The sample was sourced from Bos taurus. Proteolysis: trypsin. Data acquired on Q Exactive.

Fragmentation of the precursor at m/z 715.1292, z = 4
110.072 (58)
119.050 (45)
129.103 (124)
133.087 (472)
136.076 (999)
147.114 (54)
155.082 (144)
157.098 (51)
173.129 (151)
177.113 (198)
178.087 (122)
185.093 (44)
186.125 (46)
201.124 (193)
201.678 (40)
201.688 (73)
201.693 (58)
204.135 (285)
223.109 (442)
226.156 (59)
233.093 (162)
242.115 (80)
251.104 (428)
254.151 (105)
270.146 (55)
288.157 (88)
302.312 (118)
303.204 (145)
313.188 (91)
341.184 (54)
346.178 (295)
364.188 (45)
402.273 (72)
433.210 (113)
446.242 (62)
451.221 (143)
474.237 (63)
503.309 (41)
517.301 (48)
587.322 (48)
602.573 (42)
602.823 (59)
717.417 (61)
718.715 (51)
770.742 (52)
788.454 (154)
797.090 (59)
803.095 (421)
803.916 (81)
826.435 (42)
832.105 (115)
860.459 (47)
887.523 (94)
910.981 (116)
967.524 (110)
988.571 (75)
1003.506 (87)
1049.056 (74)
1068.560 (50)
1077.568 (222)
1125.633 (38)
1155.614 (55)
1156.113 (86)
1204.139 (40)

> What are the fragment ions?
* 147.114 = y1
* 204.135 = y2
* 303.204 = y3
* 402.273 = y4
* 517.301 = y5
* 717.417 = y7
* 788.454 = y8
* 887.523 = y9
* 988.571 = y10
* 1125.633 = y11
* 803.916 = y15^2
* 860.459 = y16^2
* 910.981 = y17^2
* 967.524 = y18^2
* 1049.056 = y19^2
* 1077.568 = y20^2
* 718.715 = y20^3
* 1155.614 = y22^2
* 770.742 = y22^3
* 1204.139 = y23^2
* 803.095 = y23^3
* 832.105 = y24^3
* 251.104 = b2
* 364.188 = b3
* 451.221 = b4
* 129.103 = y1-H2O
* 186.125 = y2-H2O
* 1068.560 = y20-H2O^2
* 233.093 = b2-H2O
* 346.178 = b3-H2O
* 433.210 = b4-H2O
* 223.109 = a2
* 155.082 = internal-PG
* 157.098 = internal-GV
* 173.129 = internal-SL-CO
* 185.093 = internal-SP
* 201.124 = internal-SL
* 242.115 = internal-SPG
* 254.151 = internal-PGV
* 270.146 = internal-SLS-H2O
* 288.157 = internal-SLS
* 341.184 = internal-SPGV
* 474.237 = internal-PGVGY
* 587.322 = internal-PGVGYL
* 110.072 = Imm-H
* 136.076 = Imm-Y
* 1156.113 = y22^2+i

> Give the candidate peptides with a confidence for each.
YSLSPGVGYLTLHTQDHTVASIDVVGK
Certainty: firm